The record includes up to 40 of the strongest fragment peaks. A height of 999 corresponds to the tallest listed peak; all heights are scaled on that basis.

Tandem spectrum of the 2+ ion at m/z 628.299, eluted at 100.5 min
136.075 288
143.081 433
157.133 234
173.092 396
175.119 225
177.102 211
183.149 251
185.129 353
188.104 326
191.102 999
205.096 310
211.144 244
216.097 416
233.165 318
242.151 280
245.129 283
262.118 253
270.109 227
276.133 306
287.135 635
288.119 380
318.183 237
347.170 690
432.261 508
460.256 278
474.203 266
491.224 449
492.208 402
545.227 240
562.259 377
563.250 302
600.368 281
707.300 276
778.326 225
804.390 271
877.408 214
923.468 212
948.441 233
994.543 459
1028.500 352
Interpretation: AAFGLSEAGFNTA
Confidence in the match: fairly high, 90%
Alternative assignments: none
Modifications: none; Molecular formula: C56H82N14O19; Theoretical neutral mass: 1254.5881 Da; Matched intensity: 63%; Bond coverage: 5 of 12; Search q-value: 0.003; Stretches of unproven order: F3-G4, S6-G9, F10-N11, T12-A13
Fragment annotation: b(2) 143.081, y(2)-H2O 173.092, FG-CO internal 177.102, NT-CO internal 188.104, y(2) 191.102, FG internal 205.096, NT internal 216.097, FN internal 262.118, AFG internal 276.133, y(3)-H2O 287.135, y(3)-NH3 288.119, FGL internal 318.183, b(4) 347.170, a(5) 432.261, b(5) 460.256, y(5)-H2O 491.224, y(5)-NH3 492.208, y(6)-H2O 562.259, y(6)-NH3 563.250, y(8)-H2O 778.326, b(9) 804.390, y(10)-H2O 948.441

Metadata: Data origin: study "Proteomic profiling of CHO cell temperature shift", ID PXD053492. This sample is of Cricetulus griseus origin. Sample details: strain: CHO-K1 (monoclonal antibody producing); material: cells; medium: SFM-II; treatment: temperature shift to 31 °C. The enzyme used for digestion was trypsin. Instrument used: Orbitrap Eclipse. Fragmentation used: HCD.